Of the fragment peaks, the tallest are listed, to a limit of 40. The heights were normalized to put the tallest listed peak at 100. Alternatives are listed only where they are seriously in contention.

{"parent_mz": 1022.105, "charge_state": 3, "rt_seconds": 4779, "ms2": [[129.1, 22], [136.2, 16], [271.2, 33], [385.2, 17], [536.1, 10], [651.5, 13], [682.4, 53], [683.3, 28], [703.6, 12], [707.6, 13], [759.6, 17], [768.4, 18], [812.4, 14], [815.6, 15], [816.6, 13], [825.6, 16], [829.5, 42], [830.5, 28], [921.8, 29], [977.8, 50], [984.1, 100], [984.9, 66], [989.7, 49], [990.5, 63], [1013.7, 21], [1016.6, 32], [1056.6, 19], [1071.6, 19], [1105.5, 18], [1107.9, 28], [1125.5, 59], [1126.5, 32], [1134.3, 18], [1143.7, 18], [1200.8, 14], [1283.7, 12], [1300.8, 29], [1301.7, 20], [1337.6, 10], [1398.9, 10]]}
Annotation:
y2 +HD 271.2
y3 +N 385.2
y6 +PSI 682.4
y7 +F 829.5
y9²⁺ +LK 536.1
y11 +TE 1300.8
y12²⁺ +I 707.6
y14²⁺ +SE 815.6
y16²⁺ +PD 921.8
y26³⁺ 984.1
b7 825.6
b10 +GSS 1056.6
b26³⁺ 977.8
y7-NH3 812.4
y11-NH3 1283.7
y20-H3PO4²⁺ 1071.6
b11-H3PO4 1125.5
b13-H3PO4 1337.6
parent-H3PO4³⁺ 989.7
imm Y 136.2
y6 M+1 683.3
y7 M+1 830.5
b11-H3PO4 M+1 1126.5
y11 M+1 1301.7
Sequence: DTYSDRSGSSS[Phospho]PDSEITELKFPSINHD
Est. probability: 0.60
Alternatives: DTYS[Phospho]DRSGSSSPDSEITELKFPSINHD [0.05]; DTYSDRSGS[Phospho]SSPDSEITELKFPSINHD [0.05]; none of these [0.30]

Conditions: The sample comes from Homo sapiens. Experimental condition: strain: HEK293T; material: cells; extract: GFP-Trap immunoprecipitate, on-bead tryptic digest. Proteins were cut into peptides with trypsin. The instrument in this experiment was Orbitrap Fusion; ions were fragmented by HCD. Fragment masses are of low resolution, good to about 0.5 m/z.